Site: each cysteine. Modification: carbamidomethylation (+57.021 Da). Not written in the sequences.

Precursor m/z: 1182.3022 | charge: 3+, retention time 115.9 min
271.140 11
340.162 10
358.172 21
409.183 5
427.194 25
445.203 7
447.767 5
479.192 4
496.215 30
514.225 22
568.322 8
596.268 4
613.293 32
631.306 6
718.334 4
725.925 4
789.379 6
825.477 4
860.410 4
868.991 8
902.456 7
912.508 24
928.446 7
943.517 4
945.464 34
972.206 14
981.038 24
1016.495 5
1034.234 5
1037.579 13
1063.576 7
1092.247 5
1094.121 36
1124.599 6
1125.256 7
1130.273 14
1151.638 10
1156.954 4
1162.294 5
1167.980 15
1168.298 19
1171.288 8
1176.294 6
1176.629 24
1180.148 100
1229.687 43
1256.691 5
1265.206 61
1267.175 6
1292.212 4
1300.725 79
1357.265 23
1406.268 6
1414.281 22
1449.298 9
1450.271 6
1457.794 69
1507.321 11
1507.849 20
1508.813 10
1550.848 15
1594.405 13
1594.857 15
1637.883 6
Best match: [Carbamyl]-LNSSSVSNLAAVGDLLHSSQASLTAALGLRPAPAGR, probability 99%
Mods: carbamylation on the N-terminus | Formula: C150H254N48O51 | Monoisotopic mass: 3543.8758 Da | Explained intensity: 77% | Cleavages seen: 22 of 35 | Protein match: Ras/Rap GTPase-activating protein SynGAP (SYNGAP1, Q96PV0) | Protein positions: 855-890 | Taxon: Homo sapiens
Fragment annotation:
271.140 11 b2+
340.162 10 b3-H2O+
358.172 21 b3+
409.183 5 unassigned
427.194 25 b4-H2O+
445.203 7 b4+
447.767 5 y9++
479.192 4 unassigned
496.215 30 unassigned
514.225 22 b5-H2O+
568.322 8 y6+
596.268 4 unassigned
613.293 32 b6-H2O+
631.306 6 b6+
718.334 4 b7+
725.925 4 y15++
789.379 6 unassigned
825.477 4 y17++
860.410 4 unassigned
868.991 8 y18++
902.456 7 unassigned
912.508 24 y19++
928.446 7 b9-NH3+
943.517 4 unassigned
945.464 34 b9+
972.206 14 unassigned
981.038 24 y20++
1016.495 5 b10+
1034.234 5 unassigned
1037.579 13 y21++
1063.576 7 unassigned
1092.247 5 unassigned
1094.121 36 y22++
1124.599 6 unassigned
1125.256 7 unassigned
1130.273 14 y35+++
1151.638 10 y23++
1156.954 4 unassigned
1162.294 5 unassigned
1167.980 15 unassigned
1168.298 19 unassigned
1171.288 8 unassigned
1176.294 6 p-H2O+++
1176.629 24 p-NH3+++
1180.148 100 y24++
1229.687 43 y25++
1256.691 5 y26-NH3++
1265.206 61 y26++
1267.175 6 unassigned
1292.212 4 y27-NH3++
1300.725 79 y27++
1357.265 23 y28++
1406.268 6 unassigned
1414.281 22 y29++
1449.298 9 y30-NH3++
1450.271 6 unassigned
1457.794 69 y30++
1507.321 11 y31++
1507.849 20 unassigned
1508.813 10 unassigned
1550.848 15 y32++
1594.405 13 unassigned
1594.857 15 unassigned
1637.883 6 y34++

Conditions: Taxon: Homo sapiens. enzyme=trypsin. MS/MS fragmentation: HCD.